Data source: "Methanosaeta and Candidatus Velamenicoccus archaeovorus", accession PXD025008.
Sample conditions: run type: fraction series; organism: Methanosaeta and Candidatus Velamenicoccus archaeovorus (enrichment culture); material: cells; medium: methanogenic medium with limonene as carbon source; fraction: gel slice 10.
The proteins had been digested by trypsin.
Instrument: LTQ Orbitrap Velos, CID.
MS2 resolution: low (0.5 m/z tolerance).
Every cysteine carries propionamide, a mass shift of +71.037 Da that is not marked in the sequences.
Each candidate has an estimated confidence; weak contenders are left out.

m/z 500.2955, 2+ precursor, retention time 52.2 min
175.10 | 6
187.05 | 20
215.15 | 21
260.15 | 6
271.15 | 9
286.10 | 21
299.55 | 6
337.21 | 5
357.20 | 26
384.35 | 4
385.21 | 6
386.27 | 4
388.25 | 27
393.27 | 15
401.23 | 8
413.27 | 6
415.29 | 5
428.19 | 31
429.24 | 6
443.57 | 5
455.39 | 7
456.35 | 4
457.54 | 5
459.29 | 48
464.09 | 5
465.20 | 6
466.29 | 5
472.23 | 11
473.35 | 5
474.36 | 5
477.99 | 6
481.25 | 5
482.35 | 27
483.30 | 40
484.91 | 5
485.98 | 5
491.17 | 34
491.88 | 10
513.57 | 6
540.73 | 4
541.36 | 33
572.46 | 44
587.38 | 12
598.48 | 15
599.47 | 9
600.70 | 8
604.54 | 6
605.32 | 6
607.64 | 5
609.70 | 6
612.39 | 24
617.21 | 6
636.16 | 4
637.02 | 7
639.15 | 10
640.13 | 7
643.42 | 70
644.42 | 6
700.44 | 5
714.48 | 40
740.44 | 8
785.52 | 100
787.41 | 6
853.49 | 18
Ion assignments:
a2: 187.05
b2: 215.15
y2: 260.15
b3: 286.10
b4: 357.20
y3: 388.25
y8 2+: 393.27
b5: 428.19
b5 iso1: 429.24
y4: 459.29
p-H2O 2+: 491.17
b6: 541.36
y5: 572.46
b7: 612.39
y6: 643.42
y6 iso1: 644.42
y7: 714.48
b8: 740.44
y8: 785.52
b9: 853.49
Top candidate: DVAAALAQLK
Confidence: 0.99
Close rivals: n/a
Formula: C44H78N12O14
Mass error: +0.4 ppm
Bonds covered: 8 of 9